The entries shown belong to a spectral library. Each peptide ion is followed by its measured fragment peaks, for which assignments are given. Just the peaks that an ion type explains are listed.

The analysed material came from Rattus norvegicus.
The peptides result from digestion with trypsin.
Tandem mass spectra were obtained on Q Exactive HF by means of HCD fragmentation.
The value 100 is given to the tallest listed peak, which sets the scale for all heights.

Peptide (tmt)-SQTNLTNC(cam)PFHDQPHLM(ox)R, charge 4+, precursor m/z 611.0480
110.072=50 "imm(H)"; 133.043=21 "imm(C(cam))"
175.119=37 "y1"; 230.171=28 "whole tag"
445.261=34 "b2"; 493.254=11 "y8-CH4SO^2+"
525.256=16 "y8^2+"; 528.305=12 "b3-H2O"
546.309=28 "b3"; 605.349=35 "y5-CH4SO"
615.316=23 "y10-CH4SO^2+"; 647.310=27 "y10^2+"
660.353=100 "b4"; 669.352=20 "y5"
733.416=11 "y6-CH4SO"; 752.354=11 "y12-CH4SO^2+"
773.438=25 "b5"; 784.349=13 "y12^2+"
797.411=15 "y6"; 802.874=14 "y13-CH4SO^2+"
834.871=12 "y13^2+"; 848.437=15 "y7-CH4SO"
970.510=27 "b7-H2O"; 971.502=15 "b7-NH3"
Chance of being right: 99%

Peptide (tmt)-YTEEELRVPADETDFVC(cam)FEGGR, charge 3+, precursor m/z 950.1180
112.087=4 "imm(R-NH3)"; 120.081=9 "imm(F)"
136.076=5 "imm(Y)"; 158.092=4 "y1-NH3"
175.119=11 "y1"; 230.170=23 "whole tag"
272.137=5 "y3-NH3"; 289.162=29 "y3"
365.237=5 "a1"; 393.234=14 "b1"
494.280=4 "b2"; 565.274=5 "y5"
575.801=23 "b7^2+"; 623.324=12 "b3"
625.336=11 "b8^2+"; 725.297=7 "y6"
752.367=12 "b4"; 766.894=100 "b11^2+"
800.336=4 "y14^2+"; 824.376=5 "y7"
831.417=10 "b12^2+"; 853.418=6 "a5"
881.409=40 "b5"; 930.439=4 "b14-H2O^2+"
939.456=51 "b14^2+"; 944.113=14 "precursor-H2O^3+"
971.442=39 "y8"; 984.470=47 "y17^2+"
1012.984=10 "b15^2+"; 1048.998=5 "y18^2+"
1049.502=8 "y18^2+ isotope"; 1062.524=11 "b16^2+"
1113.514=5 "y19^2+"; 1133.570=10 "b7-NH3"
1142.541=8 "b17^2+"; 1178.028=4 "y20^2+"
1187.520=8 "y10"; 1228.561=10 "y21^2+"
1232.640=7 "b8-NH3"; 1280.588=10 "b19^2+"
1316.558=41 "y11"; 1337.604=5 "b21^2+"
1599.673=15 "y14"
Chance of being right: 99%